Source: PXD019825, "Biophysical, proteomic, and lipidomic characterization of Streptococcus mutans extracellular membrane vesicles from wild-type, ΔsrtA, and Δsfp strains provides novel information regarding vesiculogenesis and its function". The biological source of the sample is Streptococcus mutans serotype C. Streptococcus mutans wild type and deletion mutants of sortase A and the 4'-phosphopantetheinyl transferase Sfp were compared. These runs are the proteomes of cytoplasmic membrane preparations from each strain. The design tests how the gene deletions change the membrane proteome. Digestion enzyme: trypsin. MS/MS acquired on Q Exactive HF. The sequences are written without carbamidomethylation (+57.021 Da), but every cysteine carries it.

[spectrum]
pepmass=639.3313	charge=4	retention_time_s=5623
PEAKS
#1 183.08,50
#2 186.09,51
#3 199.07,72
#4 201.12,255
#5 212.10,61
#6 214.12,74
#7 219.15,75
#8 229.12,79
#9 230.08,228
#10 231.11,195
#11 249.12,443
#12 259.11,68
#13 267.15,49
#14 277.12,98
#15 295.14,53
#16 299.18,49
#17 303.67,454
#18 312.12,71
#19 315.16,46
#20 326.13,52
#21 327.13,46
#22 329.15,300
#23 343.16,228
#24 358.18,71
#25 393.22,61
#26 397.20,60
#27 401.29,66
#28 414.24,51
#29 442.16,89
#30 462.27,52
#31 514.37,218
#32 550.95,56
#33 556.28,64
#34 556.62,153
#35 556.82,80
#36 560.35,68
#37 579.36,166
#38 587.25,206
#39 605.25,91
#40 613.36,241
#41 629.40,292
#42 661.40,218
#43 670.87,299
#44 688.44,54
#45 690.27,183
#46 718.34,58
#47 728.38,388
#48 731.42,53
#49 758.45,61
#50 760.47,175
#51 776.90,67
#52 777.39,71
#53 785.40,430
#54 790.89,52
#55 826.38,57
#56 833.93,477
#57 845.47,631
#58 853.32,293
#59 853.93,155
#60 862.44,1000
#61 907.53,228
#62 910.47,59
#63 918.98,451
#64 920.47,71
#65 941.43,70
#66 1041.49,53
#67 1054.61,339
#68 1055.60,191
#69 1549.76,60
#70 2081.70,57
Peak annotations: y4 = 579.36, y8(2+) = 556.82, y9(2+) = 613.36, y10(2+) = 670.87, y11(2+) = 728.38, y12(2+) = 785.40, y13(2+) = 833.93, y13(3+) = 556.28, y14(2+) = 862.44, y15(2+) = 918.98, b2 = 277.12, b5 = 605.25, b6 = 718.34, y12-17(2+) = 776.90, y14-17(2+) = 853.93, y15-17(2+) = 910.47, b2-18 = 259.11, b3-18 = 358.18, b5-18 = 587.25, a2 = 249.12, internal DI-28 = 201.12, internal PN = 212.10, internal VN = 214.12, internal DI = 229.12, internal ND = 230.08, internal PND = 327.13, internal VND = 329.15, internal NDI = 343.16, internal PNDD = 442.16
Proposed peptide: EFVNDILGPNDDITRFEYIKR
Estimated confidence: 99%
PTMs: none
Formula: C115H176N30O36
Theoretical neutral mass: 2553.2864 Da
Precursor error: +3.8 ppm
Backbone bonds with an ion: 11 of 20
From protein: L-threonine dehydratase (ilvA, A0AAX1K1M0)
Protein's organism: Streptococcus mutans
Measured neutral mass: 2553.296 Da
Order taken from the database: E1-F2, V3-D5, T14-E17, Y18-R21